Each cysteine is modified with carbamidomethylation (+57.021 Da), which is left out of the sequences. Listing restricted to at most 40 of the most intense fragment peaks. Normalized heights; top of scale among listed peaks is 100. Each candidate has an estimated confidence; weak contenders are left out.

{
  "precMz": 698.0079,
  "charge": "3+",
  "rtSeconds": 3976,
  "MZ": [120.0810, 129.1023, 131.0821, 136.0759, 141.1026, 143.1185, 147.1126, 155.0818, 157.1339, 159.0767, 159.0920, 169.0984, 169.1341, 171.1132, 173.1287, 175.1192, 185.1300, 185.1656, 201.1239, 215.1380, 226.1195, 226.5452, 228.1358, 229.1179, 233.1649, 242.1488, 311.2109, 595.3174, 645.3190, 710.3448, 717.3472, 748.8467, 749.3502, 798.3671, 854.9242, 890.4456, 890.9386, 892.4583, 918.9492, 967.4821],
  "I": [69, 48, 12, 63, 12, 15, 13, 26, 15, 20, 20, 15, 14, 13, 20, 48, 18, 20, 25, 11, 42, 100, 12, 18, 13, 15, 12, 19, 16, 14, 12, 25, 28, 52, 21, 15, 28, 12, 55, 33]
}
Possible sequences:
* GTPGALVAEREWDDYSIGR | high
Molecular formula: C91H138N26O31 | Calculated mass: 2091.0021 Da | Matched intensity: 62% | Backbone bonds with an ion: 9 of 18 | Precursor neutral mass: 2091.002 Da
Labelled peaks: 175.12 [y1]; 595.32 [y5]; 710.34 [y6]; 748.85 [y12(2+)]; 798.37 [y13(2+)]; 854.92 [y14(2+)]; 890.45 [y15(2+)]; 918.95 [y16(2+)]; 967.48 [y17(2+)]; 645.32 [y17(3+)]; 159.08 [b2]; 749.35 [b14(2+)]; 131.08 [a2]; 228.14 [a3]; 143.12 [internal VA-CO]; 155.08 [internal PG]; 157.13 [internal AL-CO]; 171.11 [internal VA]; 173.13 [internal SI-CO]; 185.13 [internal AL]; 201.12 [internal SI]; 226.12 [internal PGA]; 242.15 [internal GAL]; 136.08 [immonium Y]; 159.09 [immonium W]

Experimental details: Experimental condition: material: tomb wall material. Proteolytic enzyme: trypsin. Which instrument? Orbitrap Exploris 480.